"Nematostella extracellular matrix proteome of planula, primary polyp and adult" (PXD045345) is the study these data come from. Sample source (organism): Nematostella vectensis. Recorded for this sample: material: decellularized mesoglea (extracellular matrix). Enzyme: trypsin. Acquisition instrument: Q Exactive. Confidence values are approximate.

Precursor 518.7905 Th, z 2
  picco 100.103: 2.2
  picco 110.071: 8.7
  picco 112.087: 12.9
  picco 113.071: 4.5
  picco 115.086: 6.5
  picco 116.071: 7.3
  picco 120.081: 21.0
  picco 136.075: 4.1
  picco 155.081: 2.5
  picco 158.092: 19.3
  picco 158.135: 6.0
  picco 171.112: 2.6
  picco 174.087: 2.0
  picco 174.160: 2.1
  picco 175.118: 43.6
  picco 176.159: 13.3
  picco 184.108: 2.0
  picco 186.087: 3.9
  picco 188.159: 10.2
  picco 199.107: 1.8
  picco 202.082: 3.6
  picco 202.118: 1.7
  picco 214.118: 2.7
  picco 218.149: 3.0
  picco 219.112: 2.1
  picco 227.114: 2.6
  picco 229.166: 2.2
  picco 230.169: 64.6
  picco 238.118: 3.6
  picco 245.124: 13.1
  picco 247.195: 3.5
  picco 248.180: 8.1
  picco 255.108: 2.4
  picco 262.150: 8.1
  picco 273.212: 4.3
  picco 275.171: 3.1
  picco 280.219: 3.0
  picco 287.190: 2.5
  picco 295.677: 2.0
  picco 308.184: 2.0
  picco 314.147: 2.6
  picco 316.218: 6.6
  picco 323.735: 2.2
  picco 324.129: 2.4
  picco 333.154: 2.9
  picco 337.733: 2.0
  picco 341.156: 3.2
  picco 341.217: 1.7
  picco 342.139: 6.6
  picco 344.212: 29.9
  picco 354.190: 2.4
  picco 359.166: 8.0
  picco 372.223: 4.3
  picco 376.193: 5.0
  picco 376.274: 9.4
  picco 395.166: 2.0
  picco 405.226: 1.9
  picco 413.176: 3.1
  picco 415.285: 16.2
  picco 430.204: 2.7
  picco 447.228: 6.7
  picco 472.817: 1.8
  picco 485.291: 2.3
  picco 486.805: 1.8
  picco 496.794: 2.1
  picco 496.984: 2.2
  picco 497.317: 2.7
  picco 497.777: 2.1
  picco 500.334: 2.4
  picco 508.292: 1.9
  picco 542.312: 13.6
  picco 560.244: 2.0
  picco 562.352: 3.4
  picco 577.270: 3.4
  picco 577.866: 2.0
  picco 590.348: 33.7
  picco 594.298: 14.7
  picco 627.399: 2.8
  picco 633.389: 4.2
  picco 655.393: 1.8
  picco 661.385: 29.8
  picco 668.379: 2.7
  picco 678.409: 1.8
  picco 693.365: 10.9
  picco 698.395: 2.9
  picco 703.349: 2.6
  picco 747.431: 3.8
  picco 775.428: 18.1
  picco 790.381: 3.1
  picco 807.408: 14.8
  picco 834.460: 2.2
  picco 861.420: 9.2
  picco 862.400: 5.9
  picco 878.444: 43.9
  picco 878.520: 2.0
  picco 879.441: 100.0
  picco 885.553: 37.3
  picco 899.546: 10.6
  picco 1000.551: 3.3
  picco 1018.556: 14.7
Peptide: (+229.16)-NVFANSR
Probability: 99%
Other possibilities: -
Mods: a TMT 6/10/11-plex tag on the N-terminus; Calculated mass: 1035.5664 Da; Error: +0.0 ppm; Matched intensity: 45%; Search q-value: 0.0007; Species: Nematostella vectensis; Order taken from the database: none
Labelled peaks: immonium R-NH3 (112.087); immonium F (120.081); y(1)-NH3 (158.092); y(1) (175.118); tag ion (230.169); y(2)-NH3 (245.124); y(2) (262.150); a(1) (316.218); internal FAN (333.154); b(1) (344.212); y(3)-NH3 (359.166); y(3) (376.193); a(2) (415.285); y(4)-NH3 (430.204); y(4) (447.228); a(3) (562.352); y(5)-NH3 (577.270); b(3) (590.348); y(5) (594.298); a(4) (633.389); b(4) (661.385); y(6) (693.365); a(5) (747.431); b(5) (775.428)